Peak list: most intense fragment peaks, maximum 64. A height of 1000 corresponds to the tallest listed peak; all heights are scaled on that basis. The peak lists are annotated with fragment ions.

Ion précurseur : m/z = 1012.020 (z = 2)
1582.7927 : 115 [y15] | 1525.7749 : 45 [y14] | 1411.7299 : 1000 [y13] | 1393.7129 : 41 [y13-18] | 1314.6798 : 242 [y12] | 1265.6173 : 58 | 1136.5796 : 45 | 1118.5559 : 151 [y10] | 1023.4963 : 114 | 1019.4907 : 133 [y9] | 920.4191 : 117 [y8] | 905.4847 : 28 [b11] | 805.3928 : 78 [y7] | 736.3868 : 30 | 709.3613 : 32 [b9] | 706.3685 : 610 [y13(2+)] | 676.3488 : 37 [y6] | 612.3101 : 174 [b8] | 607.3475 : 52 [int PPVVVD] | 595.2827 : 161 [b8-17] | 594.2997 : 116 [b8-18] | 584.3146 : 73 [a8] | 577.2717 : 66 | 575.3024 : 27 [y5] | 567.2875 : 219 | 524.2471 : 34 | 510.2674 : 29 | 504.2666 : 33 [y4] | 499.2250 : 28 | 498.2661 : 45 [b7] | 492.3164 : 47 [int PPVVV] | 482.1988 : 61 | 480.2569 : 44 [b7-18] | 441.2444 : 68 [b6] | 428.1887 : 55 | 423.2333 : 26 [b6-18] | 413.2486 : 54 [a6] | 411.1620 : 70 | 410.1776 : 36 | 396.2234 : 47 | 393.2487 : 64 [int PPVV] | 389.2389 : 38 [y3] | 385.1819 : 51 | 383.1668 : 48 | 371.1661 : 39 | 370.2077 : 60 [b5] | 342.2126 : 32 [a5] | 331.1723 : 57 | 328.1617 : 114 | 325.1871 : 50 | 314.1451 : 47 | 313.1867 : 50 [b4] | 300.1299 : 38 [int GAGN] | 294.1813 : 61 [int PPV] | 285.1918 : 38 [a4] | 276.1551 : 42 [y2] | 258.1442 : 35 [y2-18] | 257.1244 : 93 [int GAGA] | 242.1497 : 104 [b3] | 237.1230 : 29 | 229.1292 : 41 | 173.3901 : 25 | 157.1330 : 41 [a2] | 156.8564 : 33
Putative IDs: {"AIGAGAGNPPVVVDETADIEK": "99%"}
PTMs: none
Order not shown by the fragments: A1-G3, P10-V11, E20-K21

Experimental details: The sample: organism: human gut microbiota; material: fecal microbes (stool). Protein cleavage by trypsin. Recorded with HCD fragmentation (instrument: Orbitrap Fusion).